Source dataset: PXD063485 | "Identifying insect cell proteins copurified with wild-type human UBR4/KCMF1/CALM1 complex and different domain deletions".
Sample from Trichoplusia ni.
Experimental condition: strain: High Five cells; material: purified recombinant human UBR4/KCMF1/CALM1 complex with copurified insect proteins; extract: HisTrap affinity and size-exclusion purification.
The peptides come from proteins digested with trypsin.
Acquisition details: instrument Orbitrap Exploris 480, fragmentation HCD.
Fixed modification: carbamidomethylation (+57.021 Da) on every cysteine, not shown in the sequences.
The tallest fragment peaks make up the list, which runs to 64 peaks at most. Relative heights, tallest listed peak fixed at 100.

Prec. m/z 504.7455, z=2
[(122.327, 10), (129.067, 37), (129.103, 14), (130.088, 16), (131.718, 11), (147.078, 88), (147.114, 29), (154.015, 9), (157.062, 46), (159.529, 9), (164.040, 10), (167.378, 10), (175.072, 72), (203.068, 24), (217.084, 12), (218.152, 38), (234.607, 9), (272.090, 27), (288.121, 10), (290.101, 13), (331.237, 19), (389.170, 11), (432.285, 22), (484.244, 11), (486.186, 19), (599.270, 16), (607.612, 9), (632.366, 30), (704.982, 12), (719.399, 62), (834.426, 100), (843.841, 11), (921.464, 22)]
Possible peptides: {"SSDSEATIAK": "high, 99%"}
PTMs: none
Monoisotopic mass: 1007.4771 Da
Precursor error: -0.7 ppm
Backbone bonds with an ion: 8 of 9
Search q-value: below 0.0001
Matched peaks: [(147.114, "y_1"), (218.152, "y_2"), (331.237, "y_3"), (432.285, "y_4"), (632.366, "y_6"), (719.399, "y_7"), (834.426, "y_8"), (921.464, "y_9"), (175.072, "b_2"), (290.101, "b_3"), (129.103, "y_1-H2O"), (130.088, "y_1-NH3"), (157.062, "b_2-H2O"), (272.090, "b_3-H2O"), (147.078, "a_2"), (203.068, "int(SD)"), (217.084, "int(SE)"), (288.121, "int(SEA)"), (389.170, "int(SEAT)")]